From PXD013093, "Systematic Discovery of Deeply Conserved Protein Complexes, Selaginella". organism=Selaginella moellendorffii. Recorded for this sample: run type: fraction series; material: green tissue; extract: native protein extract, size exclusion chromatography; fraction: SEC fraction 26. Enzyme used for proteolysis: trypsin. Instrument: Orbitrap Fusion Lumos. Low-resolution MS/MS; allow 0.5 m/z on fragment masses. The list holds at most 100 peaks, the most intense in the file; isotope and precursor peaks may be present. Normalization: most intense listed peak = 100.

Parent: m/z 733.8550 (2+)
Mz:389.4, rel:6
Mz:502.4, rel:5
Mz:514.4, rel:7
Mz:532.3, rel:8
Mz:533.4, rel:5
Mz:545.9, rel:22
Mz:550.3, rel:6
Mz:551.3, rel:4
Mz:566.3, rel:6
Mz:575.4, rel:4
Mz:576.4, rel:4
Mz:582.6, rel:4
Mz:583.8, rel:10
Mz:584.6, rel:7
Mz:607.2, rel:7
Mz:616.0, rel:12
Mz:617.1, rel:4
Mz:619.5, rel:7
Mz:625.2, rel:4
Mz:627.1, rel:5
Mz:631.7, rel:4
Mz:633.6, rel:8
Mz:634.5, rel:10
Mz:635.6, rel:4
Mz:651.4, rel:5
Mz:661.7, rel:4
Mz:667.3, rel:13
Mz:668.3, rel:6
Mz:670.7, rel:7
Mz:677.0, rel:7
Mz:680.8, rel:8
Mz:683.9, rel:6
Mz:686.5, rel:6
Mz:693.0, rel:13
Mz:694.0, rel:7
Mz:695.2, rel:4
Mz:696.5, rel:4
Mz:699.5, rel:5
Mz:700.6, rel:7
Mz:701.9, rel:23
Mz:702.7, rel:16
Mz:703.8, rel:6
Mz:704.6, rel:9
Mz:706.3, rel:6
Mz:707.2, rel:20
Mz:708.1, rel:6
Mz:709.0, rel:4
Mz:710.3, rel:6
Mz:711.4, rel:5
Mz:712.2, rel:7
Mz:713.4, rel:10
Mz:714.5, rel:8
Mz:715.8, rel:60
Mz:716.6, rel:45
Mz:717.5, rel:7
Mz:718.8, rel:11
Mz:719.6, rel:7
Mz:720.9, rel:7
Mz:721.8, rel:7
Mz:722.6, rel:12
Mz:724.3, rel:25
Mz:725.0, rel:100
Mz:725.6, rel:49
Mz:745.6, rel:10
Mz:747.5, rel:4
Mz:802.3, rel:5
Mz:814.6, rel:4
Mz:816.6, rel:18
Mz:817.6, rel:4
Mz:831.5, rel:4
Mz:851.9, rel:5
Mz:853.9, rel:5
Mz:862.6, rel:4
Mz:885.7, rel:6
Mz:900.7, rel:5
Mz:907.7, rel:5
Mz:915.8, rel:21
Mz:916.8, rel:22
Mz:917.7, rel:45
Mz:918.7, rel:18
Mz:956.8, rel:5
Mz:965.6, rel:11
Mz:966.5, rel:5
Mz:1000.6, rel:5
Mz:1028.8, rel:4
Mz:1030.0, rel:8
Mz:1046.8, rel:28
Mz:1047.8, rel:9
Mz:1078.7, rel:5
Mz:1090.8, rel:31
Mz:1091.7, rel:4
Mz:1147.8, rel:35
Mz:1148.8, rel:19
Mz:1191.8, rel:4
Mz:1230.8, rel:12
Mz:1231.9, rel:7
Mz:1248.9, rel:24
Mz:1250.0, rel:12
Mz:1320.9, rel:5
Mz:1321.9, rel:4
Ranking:
  M(+15.99)ATTETANELLEK, 99%
Modified residues: oxidation on M1 | Chemical formula: C60H103N15O25S | Monoisotopic mass: 1465.6970 Da | Error: -1.1 ppm | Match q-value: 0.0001 | Observed mass: 1465.695 Da
Annotated peaks: y3 389.4; y5 631.7; y6 745.6; y7 816.6; y8 917.7; y9 1046.8; y10 1147.8; y11 1248.9; b6 651.4; b7 722.6; b9 965.6; b10 1078.7; b11 1191.8; b12 1320.9; y8-NH3 900.7; y9-H2O 1028.8; y11-H2O 1230.8; y11-H2O 2+ 616.0; prec-H2O 2+ 725.0; y7 M+1 817.6; y8 M+1 918.7; b9 M+1 966.5; y9 M+1 1047.8; y10 M+1 1148.8; y11 M+1 1250.0; b12 M+1 1321.9